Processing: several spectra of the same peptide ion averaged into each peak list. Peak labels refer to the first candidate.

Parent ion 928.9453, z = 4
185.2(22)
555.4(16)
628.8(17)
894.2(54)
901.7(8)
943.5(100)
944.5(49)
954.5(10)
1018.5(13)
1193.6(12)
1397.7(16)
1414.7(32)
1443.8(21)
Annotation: 555.4: b(10)-18(2+) | 628.8: b(11)(2+) | 894.2: y(15)(2+) | 943.5: b(8) | 944.5: b(8) isotope | 954.5: b(17)-18(2+) | 1193.6: y(20)(2+) | 1397.7: b(13)-17 | 1414.7: b(13) | 1443.8: y(11)
Matches:
- GEDLHLYDPSEASPEWVSAN(deam)AYPINHPLIWYK 50%
- GEDLHLYDPSEASPEWVSANAYPIN(deam)HPLIWYK 10%
The site of the modification is ambiguous.

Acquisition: organism=Zea mays. Frag. method: HCD. Low-resolution MS/MS; allow 0.5 m/z on fragment masses.